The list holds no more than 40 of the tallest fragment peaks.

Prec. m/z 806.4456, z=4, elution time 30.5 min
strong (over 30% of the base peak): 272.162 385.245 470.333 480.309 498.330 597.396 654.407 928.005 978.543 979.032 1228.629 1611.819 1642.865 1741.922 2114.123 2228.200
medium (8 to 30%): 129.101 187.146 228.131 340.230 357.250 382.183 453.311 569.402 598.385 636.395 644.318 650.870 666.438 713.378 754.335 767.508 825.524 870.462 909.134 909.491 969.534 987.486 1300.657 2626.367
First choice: TGLLLVGLGGNNGTTLVGSVVANKHNISFQNK
Estimated confidence: high, 90%
Modifications: none
Formula: C141H236N42O44
Calculated mass: 3221.7521 Da
Error: +0.4 ppm
Intensity explained: 71%
Backbone bonds with an ion: 14 of 31
Precursor neutral mass: 3221.753 Da
Residues whose order the peaks leave open: T1-L3, G9-N11, G13-T14, G18-V21, A22-K24, H25-K32
Interpreted peaks:
129.101,y1-H2O
272.162,b3
357.250,a4
385.245,b4
470.333,a5
480.309,b5-H2O
498.330,b5
569.402,a6
597.396,b6
654.407,b7
767.508,b8
909.134,y27(3+)
928.005,y17(2+)
969.534,y18-H2O(2+)
978.543,y18(2+)
987.486,y8
1228.629,y24(2+)
1300.657,y11
1642.865,y15
1741.922,y16
2114.123,y20
2228.200,y21
2626.367,y26

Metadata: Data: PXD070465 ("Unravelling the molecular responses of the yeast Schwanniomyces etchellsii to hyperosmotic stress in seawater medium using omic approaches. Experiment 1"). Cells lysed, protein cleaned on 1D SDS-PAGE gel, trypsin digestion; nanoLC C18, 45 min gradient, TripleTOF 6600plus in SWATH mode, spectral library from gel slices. Sample conditions: organism: Schwanniomyces etchellsii; strain: CECT 11406; material: yeast cells. Protein digestion was performed with trypsin. The data come from TripleTOF 6600+.